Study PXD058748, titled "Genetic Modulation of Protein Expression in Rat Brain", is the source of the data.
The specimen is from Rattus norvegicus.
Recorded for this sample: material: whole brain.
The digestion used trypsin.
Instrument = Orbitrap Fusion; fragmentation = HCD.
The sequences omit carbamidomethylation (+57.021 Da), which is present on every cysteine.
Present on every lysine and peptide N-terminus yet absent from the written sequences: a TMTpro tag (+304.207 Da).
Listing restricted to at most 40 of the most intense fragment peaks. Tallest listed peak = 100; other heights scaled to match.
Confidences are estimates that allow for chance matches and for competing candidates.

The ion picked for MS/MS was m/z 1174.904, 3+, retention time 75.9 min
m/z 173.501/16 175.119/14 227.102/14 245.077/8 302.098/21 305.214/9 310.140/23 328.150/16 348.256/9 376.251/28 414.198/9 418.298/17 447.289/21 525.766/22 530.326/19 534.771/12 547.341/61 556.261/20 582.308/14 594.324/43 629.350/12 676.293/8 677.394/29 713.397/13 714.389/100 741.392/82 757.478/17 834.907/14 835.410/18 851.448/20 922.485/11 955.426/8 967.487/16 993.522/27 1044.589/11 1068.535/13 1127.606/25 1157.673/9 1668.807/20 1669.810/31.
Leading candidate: AAM[+15.9949]FPETLDEGMQIPSTQFDAAHPTNVQR, probability 0.90
Calculated monoisotopic mass: 3521.6880 Da
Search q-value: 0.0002
Protein: Catenin beta-1 (Ctnnb1, Q9WU82)
Residues: 96-124
Labelled peaks: 175.119 [y1 +R]; 714.389 [y6]; 851.448 [y7 +H]; 922.485 [y8 +A]; 993.522 [y9 +A]; 1668.807 [y15]; 834.907 [y15^2+]; 376.251 [b1 +A]; 447.289 [b2 +A]; 594.324 [b3 +M[+15.9949]]; 741.392 [b4 +F]; 967.487 [b6 +PE]; 1068.535 [b7 +T]; 530.326 [b3-CH4SO]; 677.394 [b4-CH4SO]; 348.256 [a1]; 713.397 [a4]; 227.102 [internal-PE]; 245.077 [internal-DE]; 302.098 [internal-DEG]; 310.140 [internal-PET-H2O]; 328.150 [internal-PET]; 414.198 [internal-PSTQ]; 556.261 [internal-PETLD]; 676.293 [internal-PSTQFD]; 305.214 [whole tag]; 835.410 [y15^2+ isotope]; 1669.810 [y15 isotope]